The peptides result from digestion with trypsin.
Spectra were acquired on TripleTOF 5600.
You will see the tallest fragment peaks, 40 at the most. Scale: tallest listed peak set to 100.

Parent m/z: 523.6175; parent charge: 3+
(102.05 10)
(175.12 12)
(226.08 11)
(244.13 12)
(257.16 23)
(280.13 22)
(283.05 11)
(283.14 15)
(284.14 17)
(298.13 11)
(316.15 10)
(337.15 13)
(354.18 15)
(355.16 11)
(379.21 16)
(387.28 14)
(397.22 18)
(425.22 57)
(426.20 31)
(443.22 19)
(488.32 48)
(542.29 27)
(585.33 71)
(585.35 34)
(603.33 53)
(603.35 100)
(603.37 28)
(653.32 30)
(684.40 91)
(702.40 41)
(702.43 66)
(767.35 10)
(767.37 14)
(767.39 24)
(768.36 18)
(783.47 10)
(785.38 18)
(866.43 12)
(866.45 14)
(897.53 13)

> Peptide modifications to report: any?
Yes. Modification(s): cyclisation to pyroglutamate on the N-terminus.

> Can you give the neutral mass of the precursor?
1567.831 Da = 3 × (m/z − 1.00728).

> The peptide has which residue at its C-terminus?
Residue: arginine (R).

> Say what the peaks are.
* 175.12 = y1
* 244.13 = internal ATA
* 257.16 = y2-NH3
* 316.15 = internal VDT
* 337.15 = b4-H2O
* 355.16 = b4
* 387.28 = y3
* 426.20 = b5
* 488.32 = y4
* 585.33 = y5-H2O
* 603.35 = y5
* 684.40 = y6-H2O
* 702.43 = y6
* 768.36 = b8
* 783.47 = y7-H2O
* 897.53 = y8-H2O

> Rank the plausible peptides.
[-17.0265]-QATAAVENVVDTIVR
Probability correct: 90%

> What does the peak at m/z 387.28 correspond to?
m/z 387.28 is identified as y3, representing the last 3 residues (IVR), charge 1+.

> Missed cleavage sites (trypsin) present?
No, none.